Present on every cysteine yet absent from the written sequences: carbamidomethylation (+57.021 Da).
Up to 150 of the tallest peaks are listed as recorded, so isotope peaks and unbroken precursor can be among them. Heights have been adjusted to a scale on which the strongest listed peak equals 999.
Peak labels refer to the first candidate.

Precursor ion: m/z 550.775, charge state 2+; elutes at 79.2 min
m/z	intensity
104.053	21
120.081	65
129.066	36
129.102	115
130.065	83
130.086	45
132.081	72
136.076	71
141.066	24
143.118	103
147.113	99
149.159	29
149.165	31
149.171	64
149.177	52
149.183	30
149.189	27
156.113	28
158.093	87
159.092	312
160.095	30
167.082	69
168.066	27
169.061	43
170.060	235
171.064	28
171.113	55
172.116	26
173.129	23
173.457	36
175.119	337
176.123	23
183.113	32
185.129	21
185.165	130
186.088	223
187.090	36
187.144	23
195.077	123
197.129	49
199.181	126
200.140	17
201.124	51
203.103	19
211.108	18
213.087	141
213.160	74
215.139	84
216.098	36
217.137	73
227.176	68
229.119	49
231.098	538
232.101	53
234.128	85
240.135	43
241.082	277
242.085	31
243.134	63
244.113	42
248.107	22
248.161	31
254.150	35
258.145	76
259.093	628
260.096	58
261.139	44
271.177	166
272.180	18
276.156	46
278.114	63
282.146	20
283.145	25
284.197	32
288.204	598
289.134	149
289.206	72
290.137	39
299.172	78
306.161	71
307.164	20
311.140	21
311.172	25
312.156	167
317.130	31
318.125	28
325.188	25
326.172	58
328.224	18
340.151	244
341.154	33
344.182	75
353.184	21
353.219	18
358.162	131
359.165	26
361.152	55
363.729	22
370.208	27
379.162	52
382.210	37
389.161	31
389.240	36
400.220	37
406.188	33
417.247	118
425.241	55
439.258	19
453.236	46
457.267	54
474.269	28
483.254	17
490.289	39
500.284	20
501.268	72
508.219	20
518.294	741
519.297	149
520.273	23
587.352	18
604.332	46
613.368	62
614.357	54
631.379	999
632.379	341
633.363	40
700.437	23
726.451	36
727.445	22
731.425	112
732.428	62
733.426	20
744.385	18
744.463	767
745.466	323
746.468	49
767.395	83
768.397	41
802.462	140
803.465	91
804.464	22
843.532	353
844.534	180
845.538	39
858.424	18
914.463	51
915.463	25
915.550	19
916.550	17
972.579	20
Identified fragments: 147.113 [y1]; 276.156 [y2]; 389.240 [y3]; 490.289 [y4]; 604.332 [y5]; 767.395 [y6]; 914.463 [y7]; 129.102 [y1-18]; 130.086 [y1-17]; 258.145 [y2-18]; 306.161 [a2]; 120.081 [Imm-F]; 136.076 [Imm-Y]; 159.092 [Imm-W]; 160.095 [Imm-W M+1]; 307.164 [a2 M+1]; 768.397 [y6 M+1]; 915.463 [y7 M+1]
Candidate peptides:
1) WFYNTLEK (0.90)
PTMs: none; Calculated mass: 1099.5338 Da; Bonds covered: 7 of 7; Precursor neutral mass: 1099.535 Da
Further peaks fit a co-eluting peptide: EEVLLTEIR, 2+, precursor 551.31. Ions: 175.119 [y1]; 259.093 [b2]; 288.204 [y2]; 358.162 [b3]; 417.247 [y3]; 518.294 [y4]; 631.379 [y5]; 744.463 [y6]; 843.532 [y7]; 972.579 [y8]

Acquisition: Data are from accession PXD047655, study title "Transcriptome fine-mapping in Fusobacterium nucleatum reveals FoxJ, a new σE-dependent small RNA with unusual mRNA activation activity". The sample derives from Fusobacterium nucleatum subsp. nucleatum ATCC 23726. The sample: strain: ATCC 23726; material: cells; genome: NZ_CP028109.1. Protein digestion was performed with trypsin. How were the spectra acquired? On Orbitrap Fusion, using HCD.